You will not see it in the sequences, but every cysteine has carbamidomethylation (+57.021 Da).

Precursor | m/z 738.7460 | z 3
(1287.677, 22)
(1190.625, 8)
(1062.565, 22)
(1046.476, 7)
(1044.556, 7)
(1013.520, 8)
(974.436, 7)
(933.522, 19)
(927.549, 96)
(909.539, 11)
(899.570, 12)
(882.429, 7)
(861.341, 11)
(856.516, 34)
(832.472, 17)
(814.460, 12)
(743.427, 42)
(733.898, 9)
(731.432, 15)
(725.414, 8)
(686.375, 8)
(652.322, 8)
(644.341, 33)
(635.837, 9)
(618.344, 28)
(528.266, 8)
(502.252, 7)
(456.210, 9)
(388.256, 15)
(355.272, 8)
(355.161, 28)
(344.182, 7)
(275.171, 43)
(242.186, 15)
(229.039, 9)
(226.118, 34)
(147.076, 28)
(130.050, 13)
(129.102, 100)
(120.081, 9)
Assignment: KIITTGELAPQETTITEIKQ, 99%
Calculated mass: 2213.2155 Da
Precursor error: +0.3 ppm
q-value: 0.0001
From protein: Adenylate kinase isoenzyme 5 (AK5, Q9Y6K8)
Organism: Homo sapiens
Precursor neutral mass: 2213.216 Da
Residues whose order the peaks leave open: K1-I2, T4-E7, T16-E17
Ion assignments: y(1) at 147.076 | y(2) at 275.171 | y(3) at 388.256 | y(5) at 618.344 | y(6) at 731.432 | y(7) at 832.472 | y(8) at 933.522 | y(9) at 1062.565 | y(10) at 1190.625 | y(11) at 1287.677 | y(11)^2 at 644.341 | b(2) at 242.186 | b(3) at 355.272 | b(7) at 743.427 | b(8) at 856.516 | b(9) at 927.549 | y(1)-NH3 at 130.050 | y(7)-H2O at 814.460 | y(9)-H2O at 1044.556 | b(7)-H2O at 725.414 | b(9)-H2O at 909.539 | internal-PQ at 226.118 | internal-ITE at 344.182 | internal-PQE at 355.161 | internal-PQET at 456.210

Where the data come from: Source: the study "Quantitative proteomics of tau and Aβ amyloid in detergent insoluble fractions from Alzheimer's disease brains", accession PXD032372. Sample species: Homo sapiens. The sample: material: frontal cortex; clinical group: Alzheimer's disease. Cleavage enzyme: Lys-N. The measurements used Orbitrap Eclipse as the mass spectrometer and HCD for fragmentation.